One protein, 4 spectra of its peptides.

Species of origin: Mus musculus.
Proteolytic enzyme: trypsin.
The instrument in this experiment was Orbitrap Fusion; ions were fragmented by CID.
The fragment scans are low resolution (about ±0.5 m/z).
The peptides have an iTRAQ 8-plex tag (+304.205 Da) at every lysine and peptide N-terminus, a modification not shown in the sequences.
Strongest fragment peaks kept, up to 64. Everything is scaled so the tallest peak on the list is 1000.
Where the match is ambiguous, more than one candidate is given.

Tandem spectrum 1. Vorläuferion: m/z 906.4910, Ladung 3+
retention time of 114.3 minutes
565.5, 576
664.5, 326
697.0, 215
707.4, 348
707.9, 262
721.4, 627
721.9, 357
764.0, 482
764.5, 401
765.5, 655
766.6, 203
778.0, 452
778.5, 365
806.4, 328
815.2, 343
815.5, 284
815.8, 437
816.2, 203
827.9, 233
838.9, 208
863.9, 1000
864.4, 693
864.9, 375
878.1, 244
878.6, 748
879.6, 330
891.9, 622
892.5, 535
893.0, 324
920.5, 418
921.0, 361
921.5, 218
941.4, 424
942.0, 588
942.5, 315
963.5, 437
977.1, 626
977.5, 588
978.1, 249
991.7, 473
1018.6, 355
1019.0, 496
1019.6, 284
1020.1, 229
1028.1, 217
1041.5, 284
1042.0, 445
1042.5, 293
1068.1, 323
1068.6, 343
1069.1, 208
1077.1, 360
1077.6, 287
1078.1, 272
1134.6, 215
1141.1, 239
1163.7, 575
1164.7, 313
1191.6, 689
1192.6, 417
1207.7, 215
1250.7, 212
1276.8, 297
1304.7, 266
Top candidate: EREEDIDLHLGDILTVNK, probability 99%
What each peak is: 565.5 [y2] | 664.5 [y3] | 765.5 [y4] | 878.6 [y5] | 991.7 [y6] | 1163.7 [y8] | 1276.8 [y9] | 707.4 [y10²⁺] | 764.0 [y11²⁺] | 878.1 [y13²⁺] | 963.5 [b5] | 1191.6 [b7] | 1304.7 [b8] | 721.4 [b9²⁺] | 778.0 [b10²⁺] | 806.4 [b11²⁺] | 863.9 [b12²⁺] | 920.5 [b13²⁺] | 977.1 [b14²⁺] | 1077.1 [b16²⁺] | 766.6 [y4 13C] | 879.6 [y5 13C] | 1164.7 [y8 13C] | 1192.6 [b7 13C]

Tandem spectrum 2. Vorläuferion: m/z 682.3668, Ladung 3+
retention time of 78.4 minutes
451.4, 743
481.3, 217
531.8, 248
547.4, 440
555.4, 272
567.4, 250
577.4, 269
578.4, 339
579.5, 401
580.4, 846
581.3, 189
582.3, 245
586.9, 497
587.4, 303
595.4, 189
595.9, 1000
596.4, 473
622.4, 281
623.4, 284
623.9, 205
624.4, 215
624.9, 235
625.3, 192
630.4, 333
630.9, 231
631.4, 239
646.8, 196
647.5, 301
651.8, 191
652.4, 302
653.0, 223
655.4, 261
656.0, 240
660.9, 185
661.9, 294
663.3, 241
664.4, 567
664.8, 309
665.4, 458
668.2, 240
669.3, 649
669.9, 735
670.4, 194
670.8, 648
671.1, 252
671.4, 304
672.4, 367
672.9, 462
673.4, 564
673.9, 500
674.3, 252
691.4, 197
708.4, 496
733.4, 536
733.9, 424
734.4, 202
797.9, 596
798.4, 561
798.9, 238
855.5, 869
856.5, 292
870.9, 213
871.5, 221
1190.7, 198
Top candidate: LHEYNTQFQEK, probability 99%
What each peak is: 451.4 [y1] | 580.4 [y2] | 708.4 [y3] | 855.5 [y4] | 555.4 [b2] | 481.3 [b5²⁺] | 531.8 [b6²⁺] | 1190.7 [b7] | 595.9 [b7²⁺] | 669.3 [b8²⁺] | 733.4 [b9²⁺] | 797.9 [b10²⁺] | 691.4 [y3-NH3] | 581.3 [y2 13C] | 856.5 [y4 13C]

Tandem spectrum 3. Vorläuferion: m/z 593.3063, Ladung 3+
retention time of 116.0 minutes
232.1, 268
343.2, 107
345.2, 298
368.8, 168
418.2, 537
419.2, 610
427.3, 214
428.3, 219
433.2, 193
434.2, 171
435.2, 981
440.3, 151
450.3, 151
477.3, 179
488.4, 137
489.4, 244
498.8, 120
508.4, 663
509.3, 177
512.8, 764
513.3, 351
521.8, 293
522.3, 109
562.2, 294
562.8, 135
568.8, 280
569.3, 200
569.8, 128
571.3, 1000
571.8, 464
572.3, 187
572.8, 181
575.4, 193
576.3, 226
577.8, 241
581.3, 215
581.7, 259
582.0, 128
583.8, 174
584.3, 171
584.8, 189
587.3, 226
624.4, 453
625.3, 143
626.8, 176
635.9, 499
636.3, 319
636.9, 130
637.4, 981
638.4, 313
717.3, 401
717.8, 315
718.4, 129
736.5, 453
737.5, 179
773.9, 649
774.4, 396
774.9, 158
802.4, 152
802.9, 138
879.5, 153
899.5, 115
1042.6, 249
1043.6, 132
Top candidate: GDFPGTYVEYIGR, probability 99%
What each peak is: 232.1 [y2] | 345.2 [y3] | 508.4 [y4] | 637.4 [y5] | 736.5 [y6] | 368.8 [y6²⁺] | 899.5 [y7] | 450.3 [y7²⁺] | 577.8 [y10²⁺] | 477.3 [b2] | 624.4 [b3] | 879.5 [b6] | 440.3 [b6²⁺] | 1042.6 [b7] | 521.8 [b7²⁺] | 571.3 [b8²⁺] | 635.9 [b9²⁺] | 717.3 [b10²⁺] | 773.9 [b11²⁺] | 802.4 [b12²⁺] | 512.8 [b7-H2O²⁺] | 626.8 [b9-H2O²⁺] | 509.3 [y4 13C] | 625.3 [b3 13C] | 638.4 [y5 13C] | 737.5 [y6 13C] | 1043.6 [b7 13C]

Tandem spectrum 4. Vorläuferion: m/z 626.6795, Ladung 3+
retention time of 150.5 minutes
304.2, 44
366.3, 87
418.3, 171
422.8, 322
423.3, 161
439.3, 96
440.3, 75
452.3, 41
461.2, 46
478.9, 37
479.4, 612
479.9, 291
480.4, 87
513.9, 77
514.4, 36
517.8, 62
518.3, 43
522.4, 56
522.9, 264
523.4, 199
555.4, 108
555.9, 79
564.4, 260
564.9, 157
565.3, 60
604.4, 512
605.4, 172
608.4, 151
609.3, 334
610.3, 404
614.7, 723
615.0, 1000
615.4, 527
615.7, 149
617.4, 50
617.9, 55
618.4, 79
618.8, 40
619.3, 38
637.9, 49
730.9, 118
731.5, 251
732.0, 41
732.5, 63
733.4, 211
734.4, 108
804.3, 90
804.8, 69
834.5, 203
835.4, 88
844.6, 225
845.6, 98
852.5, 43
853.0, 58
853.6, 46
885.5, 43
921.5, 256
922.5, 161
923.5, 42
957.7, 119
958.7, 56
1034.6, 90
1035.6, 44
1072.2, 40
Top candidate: AIEILISTEWNER, probability 99%
What each peak is: 304.2 [y2] | 418.3 [y3] | 604.4 [y4] | 733.4 [y5] | 834.5 [y6] | 921.5 [y7] | 461.2 [y7²⁺] | 1034.6 [y8] | 517.8 [y8²⁺] | 618.4 [b3] | 731.5 [b4] | 844.6 [b5] | 422.8 [b5²⁺] | 957.7 [b6] | 479.4 [b6²⁺] | 522.9 [b7²⁺] | 637.9 [b9²⁺] | 730.9 [b10²⁺] | 852.5 [b12²⁺] | 452.3 [y7-H2O²⁺] | 513.9 [b7-H2O²⁺] | 564.4 [b8-H2O²⁺] | 605.4 [y4 13C] | 734.4 [y5 13C] | 835.4 [y6 13C] | 845.6 [b5 13C] | 922.5 [y7 13C] | 958.7 [b6 13C] | 1035.6 [y8 13C]

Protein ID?
Phosphatidylinositol 3-kinase regulatory subunit alpha (Pik3r1, P26450).

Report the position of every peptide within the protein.
EREEDIDLHLGDILTVNK (17-34), GDFPGTYVEYIGR (67-79), AIEILISTEWNER (289-301), LHEYNTQFQEK (449-459).

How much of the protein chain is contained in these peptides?
55/724 residues (8%).